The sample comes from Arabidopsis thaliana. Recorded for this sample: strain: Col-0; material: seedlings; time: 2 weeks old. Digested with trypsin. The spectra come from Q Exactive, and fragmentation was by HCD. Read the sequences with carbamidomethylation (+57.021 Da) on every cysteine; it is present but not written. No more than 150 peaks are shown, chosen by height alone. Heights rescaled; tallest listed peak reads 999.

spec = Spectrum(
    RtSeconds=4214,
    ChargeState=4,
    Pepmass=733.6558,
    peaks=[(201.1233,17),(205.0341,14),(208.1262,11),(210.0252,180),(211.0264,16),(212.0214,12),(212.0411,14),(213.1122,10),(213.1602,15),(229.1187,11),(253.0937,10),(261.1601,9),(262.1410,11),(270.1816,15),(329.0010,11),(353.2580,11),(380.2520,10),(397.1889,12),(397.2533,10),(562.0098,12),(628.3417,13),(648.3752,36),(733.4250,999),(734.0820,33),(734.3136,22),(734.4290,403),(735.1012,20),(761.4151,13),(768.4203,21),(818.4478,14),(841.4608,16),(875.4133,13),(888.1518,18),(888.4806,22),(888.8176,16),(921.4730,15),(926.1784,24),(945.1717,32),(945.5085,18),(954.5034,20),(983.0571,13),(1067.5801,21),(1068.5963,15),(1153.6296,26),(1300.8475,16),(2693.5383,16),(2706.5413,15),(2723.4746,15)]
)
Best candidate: VGIVEEPDKAVLTQAWKLWIEEHIK [90%]
Monoisotopic mass: 2930.5906 Da
Precursor error: +1.2 ppm
Intensity explained: 7%
Cleavages seen: 7 of 24
Precursor neutral mass: 2930.594 Da
Stretches of unproven order: V1-I3, V4-K9, A10-L12, T13-K17, I20-E22, H23-K25
Ions assigned: b_3 (270.1816), y_3 (397.2533), y_6 (768.4203), y_13²⁺ (841.4608), y_22³⁺ (888.1518), y_22³⁺ M+1 (888.4806), y_22³⁺ M+2 (888.8176), y_7 (954.5034), y_16²⁺ (983.0571), y_8 (1067.5801)